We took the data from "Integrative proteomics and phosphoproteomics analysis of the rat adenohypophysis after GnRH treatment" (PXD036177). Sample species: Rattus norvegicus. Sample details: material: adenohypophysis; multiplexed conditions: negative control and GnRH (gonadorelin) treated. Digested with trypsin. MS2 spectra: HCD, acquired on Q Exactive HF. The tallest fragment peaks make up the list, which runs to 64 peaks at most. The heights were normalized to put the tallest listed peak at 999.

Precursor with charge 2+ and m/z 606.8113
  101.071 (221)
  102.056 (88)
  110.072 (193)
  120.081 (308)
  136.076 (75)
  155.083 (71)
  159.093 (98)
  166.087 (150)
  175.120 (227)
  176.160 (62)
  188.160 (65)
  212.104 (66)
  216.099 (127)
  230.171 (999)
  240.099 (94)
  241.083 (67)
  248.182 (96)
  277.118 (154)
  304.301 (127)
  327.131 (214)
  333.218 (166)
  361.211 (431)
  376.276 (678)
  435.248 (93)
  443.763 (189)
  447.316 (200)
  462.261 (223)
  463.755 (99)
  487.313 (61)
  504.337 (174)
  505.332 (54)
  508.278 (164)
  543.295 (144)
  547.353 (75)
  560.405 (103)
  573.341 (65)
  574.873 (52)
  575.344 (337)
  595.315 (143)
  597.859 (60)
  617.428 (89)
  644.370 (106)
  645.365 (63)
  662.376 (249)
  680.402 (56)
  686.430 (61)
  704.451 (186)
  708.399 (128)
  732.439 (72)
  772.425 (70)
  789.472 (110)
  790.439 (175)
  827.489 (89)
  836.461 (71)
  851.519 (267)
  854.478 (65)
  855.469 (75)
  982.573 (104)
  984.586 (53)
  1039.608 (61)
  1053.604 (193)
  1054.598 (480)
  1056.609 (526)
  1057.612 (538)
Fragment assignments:
y1 +F	166.087
b1 +[+229.1629]-M	361.211
b2 +T	462.261
b3 +I	575.344
b4 +S	662.376
b5 +Q	790.439
y2-H2O	277.118
b4-H2O	644.370
b5-H2O	772.425
a1	333.218
a3	547.353
Q immonium	101.071
E immonium	102.056
F immonium	120.081
cleaved tag	230.171
Sequences that fit:
1. [+229.1629]-MTISQQEF (confident)
Mods: a TMT 6/10/11-plex tag on the N-terminus | Mass error: +1.8 ppm | Matched intensity: 34% | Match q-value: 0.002 | Organism: Rattus norvegicus | Measured neutral mass: 1211.608 Da | Termini: one end was not made by the enzyme | Order taken from the database: Q6-E7